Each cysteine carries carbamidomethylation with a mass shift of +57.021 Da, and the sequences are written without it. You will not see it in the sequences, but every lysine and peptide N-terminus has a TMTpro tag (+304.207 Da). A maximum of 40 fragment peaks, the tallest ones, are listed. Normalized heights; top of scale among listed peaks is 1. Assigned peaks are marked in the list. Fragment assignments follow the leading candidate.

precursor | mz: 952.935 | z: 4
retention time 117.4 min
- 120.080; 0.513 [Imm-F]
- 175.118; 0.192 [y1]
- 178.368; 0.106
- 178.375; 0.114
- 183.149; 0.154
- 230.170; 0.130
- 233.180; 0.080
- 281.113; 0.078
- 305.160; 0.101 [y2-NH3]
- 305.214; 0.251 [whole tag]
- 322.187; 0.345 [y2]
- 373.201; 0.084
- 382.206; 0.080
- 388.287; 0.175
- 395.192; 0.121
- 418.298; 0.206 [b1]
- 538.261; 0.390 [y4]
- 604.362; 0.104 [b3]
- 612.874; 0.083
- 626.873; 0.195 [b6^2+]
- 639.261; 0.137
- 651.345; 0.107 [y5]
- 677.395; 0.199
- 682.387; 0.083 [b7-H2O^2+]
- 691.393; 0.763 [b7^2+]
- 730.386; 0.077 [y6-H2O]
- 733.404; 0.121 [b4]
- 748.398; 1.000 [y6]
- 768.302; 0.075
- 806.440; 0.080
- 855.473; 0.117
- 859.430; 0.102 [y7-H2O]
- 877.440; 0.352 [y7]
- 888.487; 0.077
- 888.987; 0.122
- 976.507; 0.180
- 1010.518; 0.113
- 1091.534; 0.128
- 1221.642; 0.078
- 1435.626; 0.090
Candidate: LGEESKEPPS[+79.9663]DEDEEDNDDIEPISEFR, 0.85
Explained intensity: 65%
Cleavages seen: 11 of 26
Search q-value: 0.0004
Source protein: Methylosome subunit pICln (Clns1a, Q61189)
Observed mass: 3807.711 Da
Order not shown by the fragments: G2-E3, S5-K6, P8-I20, S24-E25

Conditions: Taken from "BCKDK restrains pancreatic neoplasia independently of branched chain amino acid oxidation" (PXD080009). The origin of the sample is Mus musculus. Mouse pancreas tissue from a KRAS G12D PanIN model was analysed to study the role of BCKDK and BCKDH complex loss in pancreatic neoplasia. Phosphopeptides were enriched and quantified with TMT 16-plex labelling. Recorded for this sample: material: pancreas tissue; extract: phosphopeptide enrichment (Fe-NTA). The sample was digested using trypsin. Spectra were recorded on Orbitrap Fusion Lumos using HCD fragmentation.